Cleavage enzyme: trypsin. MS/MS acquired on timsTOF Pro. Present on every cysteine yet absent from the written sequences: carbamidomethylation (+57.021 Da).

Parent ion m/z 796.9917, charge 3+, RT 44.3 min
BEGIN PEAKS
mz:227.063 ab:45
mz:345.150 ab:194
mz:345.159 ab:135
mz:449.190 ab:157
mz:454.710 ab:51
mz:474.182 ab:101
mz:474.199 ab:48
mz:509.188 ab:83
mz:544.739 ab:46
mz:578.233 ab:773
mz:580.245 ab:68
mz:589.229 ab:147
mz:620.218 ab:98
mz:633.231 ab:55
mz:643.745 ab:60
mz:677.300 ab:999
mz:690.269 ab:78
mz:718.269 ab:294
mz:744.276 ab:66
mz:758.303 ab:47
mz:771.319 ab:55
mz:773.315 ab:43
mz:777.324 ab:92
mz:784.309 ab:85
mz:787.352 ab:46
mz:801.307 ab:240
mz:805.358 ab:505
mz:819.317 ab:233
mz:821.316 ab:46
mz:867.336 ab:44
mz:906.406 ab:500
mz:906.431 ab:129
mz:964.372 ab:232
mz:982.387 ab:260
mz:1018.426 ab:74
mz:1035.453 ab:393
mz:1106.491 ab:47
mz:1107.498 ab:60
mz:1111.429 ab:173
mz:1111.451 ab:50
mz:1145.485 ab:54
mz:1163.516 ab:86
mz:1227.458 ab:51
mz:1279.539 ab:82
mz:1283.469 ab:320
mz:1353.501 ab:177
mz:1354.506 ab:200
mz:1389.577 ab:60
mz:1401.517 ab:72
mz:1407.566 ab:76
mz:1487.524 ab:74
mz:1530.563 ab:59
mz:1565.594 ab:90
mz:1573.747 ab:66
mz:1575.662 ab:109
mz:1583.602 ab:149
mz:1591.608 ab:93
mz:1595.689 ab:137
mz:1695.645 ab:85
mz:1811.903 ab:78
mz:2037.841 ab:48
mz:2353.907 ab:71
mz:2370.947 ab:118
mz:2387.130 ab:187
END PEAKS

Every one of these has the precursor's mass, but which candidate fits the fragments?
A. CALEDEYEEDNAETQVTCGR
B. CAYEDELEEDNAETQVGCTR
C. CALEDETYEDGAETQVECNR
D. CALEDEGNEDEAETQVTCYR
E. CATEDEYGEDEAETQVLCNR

Choice C, CALEDETYEDGAETQVECNR.

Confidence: 0.99
Fragment annotation:
  677.300 y5
  578.233 y4
  805.358 y6
  906.406 y7
  1035.453 y8
  1283.469 b11
  718.269 b6
  982.387 b8
  801.307 b7-H2O
  819.317 b7
  964.372 b8-H2O
  1354.506 b12
  1111.429 b9
  449.190 y3
  589.229 b5
  345.159 b3
  1163.516 y10
  1695.645 b15-NH3
  509.188 int. DETY
  1407.566 y12
  1018.426 y8-NH3
  1107.498 y9 isotope
  1389.577 y12-H2O
  1145.485 y10-H2O
  474.199 b4
  1106.491 y9
  787.352 y6-H2O
  544.739 y9-H2O++